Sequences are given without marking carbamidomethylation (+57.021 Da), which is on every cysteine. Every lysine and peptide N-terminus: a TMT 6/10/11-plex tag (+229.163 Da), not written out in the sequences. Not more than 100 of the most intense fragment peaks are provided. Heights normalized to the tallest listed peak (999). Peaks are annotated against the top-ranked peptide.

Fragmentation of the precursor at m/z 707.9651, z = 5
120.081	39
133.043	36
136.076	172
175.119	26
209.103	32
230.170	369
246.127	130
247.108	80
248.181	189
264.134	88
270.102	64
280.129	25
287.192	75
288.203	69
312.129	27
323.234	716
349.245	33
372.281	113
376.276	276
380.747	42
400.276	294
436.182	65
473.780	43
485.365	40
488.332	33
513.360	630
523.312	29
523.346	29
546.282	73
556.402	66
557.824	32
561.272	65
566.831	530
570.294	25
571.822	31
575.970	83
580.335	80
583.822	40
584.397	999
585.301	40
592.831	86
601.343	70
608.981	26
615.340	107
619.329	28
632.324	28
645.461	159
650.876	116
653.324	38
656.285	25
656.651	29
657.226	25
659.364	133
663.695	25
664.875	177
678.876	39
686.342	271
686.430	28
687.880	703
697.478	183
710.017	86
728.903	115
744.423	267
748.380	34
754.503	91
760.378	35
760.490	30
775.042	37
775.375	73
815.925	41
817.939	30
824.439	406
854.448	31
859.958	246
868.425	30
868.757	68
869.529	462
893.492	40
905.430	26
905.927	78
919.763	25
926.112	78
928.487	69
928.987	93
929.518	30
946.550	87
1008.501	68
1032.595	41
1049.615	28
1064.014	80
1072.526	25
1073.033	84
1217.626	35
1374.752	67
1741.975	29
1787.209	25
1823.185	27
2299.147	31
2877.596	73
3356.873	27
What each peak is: {"376.28": "y1 +K", "645.46": "y3 +IR", "323.23": "y3(2+)", "760.49": "y4 +D", "380.75": "y4(2+)", "946.55": "y6 +GE", "473.78": "y6(2+)", "523.31": "y7(2+) +V", "580.34": "y8(2+) +N", "659.36": "y10(2+) +GT", "1374.75": "y11 +G", "687.88": "y11(2+)", "744.42": "y12(2+) +I", "824.44": "y13(2+) +C", "859.96": "y14(2+) +A", "928.49": "y15(2+) +H", "619.33": "y15(3+)", "1008.50": "y16(2+) +C", "1072.53": "y17(2+) +Q", "748.38": "y18(3+) +V", "287.19": "b1 +G", "400.28": "b2 +L", "513.36": "b3 +L", "584.40": "b4 +A", "697.48": "b5 +L", "754.50": "b6 +G", "869.53": "b7 +D", "1032.60": "b8 +Y", "929.52": "y6-NH3", "571.82": "y8-NH3(2+)", "678.88": "y11-H2O(2+)", "815.93": "y13-NH3(2+)", "1064.01": "y17-NH3(2+)", "372.28": "a2", "485.37": "a3", "556.40": "a4", "209.10": "int. HA", "133.04": "immonium C(cam)", "136.08": "immonium Y", "230.17": "whole tag", "928.99": "y15(2+) 13C"}
Sequences that fit: {"GLLALGDYM[Oxidation]NVQCHACIGGTNVGEDIRK": 0.99}
Modifications: oxidation on M9
Calculated mass: 3534.7787 Da
Precursor error: +2.9 ppm
Bonds covered: 23 of 27
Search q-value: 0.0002
From protein: Eukaryotic initiation factor 4A-III (EIF4A3, P38919)
Species: Homo sapiens
Precursor neutral mass: 3534.789 Da

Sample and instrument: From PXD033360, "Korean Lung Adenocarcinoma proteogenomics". The origin of the sample is Homo sapiens. Sample conditions: material: lung tissue; clinical group: never-smoker lung adenocarcinoma without EGFR or ALK alteration; extract: tryptic peptides, high-pH reversed-phase fraction, global proteome; fraction: 16. Digestion: trypsin. Run on Q Exactive, fragmented with HCD.